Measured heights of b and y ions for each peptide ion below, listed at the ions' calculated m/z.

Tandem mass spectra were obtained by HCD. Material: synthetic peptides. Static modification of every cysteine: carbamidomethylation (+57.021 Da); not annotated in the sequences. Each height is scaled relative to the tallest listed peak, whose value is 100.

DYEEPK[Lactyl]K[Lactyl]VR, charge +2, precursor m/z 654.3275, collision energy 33
771.472(100.0) y5
386.240(35.3) y5^2
900.515(31.2) y6
279.098(27.8) b2
1029.557(24.8) y7
175.119(16.4) y1
408.140(14.1) b3
474.303(11.2) y3
674.420(7.2) y4
274.187(6.9) y2
537.183(1.7) b4

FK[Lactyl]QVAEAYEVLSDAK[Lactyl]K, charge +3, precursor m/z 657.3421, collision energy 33
620.325(100.0) y5
733.409(79.8) y6
846.436(71.9) b7
147.113(64.7) y1
832.477(51.8) y7
347.229(38.6) y2
775.398(36.7) b6
961.520(27.8) y8
418.266(26.8) y3
476.250(26.4) b3
533.293(24.9) y4
575.319(18.6) b4
1124.583(16.7) y9
1138.542(15.3) b9
348.192(13.9) b2
1009.499(13.3) b8
646.356(11.6) b5
423.721(10.4) b7^2
388.203(8.9) b6^2
323.682(6.8) b5^2

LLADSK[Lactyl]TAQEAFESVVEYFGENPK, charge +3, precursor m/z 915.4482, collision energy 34
1082.515(100.0) y9
983.447(67.3) y8
854.404(53.3) y7
544.273(51.1) y5
244.166(51.1) y2
691.341(50.5) y6
1200.611(50.4) b11
358.208(39.0) y3
565.290(33.2) b10^2
1268.616(30.9) y11
1129.547(26.0) b20^2
1129.573(26.0) b10
600.809(25.0) b11^2
227.175(24.9) b2
1181.584(19.5) y10
801.435(18.6) b7
1000.531(17.4) b9
700.388(15.1) b6
147.113(13.9) y1
872.472(13.3) b8
346.174(11.6) y6^2
487.251(10.4) y4
413.239(9.3) b4
1397.658(8.8) y12
298.213(8.1) b3
500.769(7.3) b9^2
1347.679(6.0) b12
244.129(4.7) y4^2

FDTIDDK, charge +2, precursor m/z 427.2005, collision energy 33
262.140(100.0) y2
377.167(75.6) y3
591.298(49.6) y5
706.325(46.1) y6
147.113(39.4) y1
263.103(31.1) b2
490.251(20.3) y4
364.150(5.3) b3

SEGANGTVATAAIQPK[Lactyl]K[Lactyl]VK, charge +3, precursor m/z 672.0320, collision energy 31
743.466(100.0) y5
147.113(40.6) y1
217.082(24.6) b2
372.237(24.0) y5^2
446.297(15.6) y3
984.609(12.5) y7
871.525(11.9) y6
1126.683(10.6) y9
246.181(8.9) y2
1055.646(8.6) y8
274.103(7.7) b3
646.413(6.8) y4
1227.731(5.0) y10
345.140(3.7) b4
716.321(1.6) b8
617.253(0.8) b7
436.266(0.6) y6^2

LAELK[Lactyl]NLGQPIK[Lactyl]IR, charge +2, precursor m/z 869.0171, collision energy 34
883.536(100.0) y7
1110.663(83.7) y9
698.456(83.3) y5
314.171(38.7) b3
1310.779(38.5) y10
996.620(34.4) y8
185.128(24.5) b2
175.119(20.7) y1
488.319(17.0) y3
826.515(16.3) y6
1423.863(12.1) y11
288.203(10.6) y2
427.255(7.8) b4
741.414(6.4) b6
627.371(6.2) b5
854.498(4.8) b7
601.403(3.3) y4
1552.906(3.2) y12
1039.578(1.7) b9
911.520(1.3) b8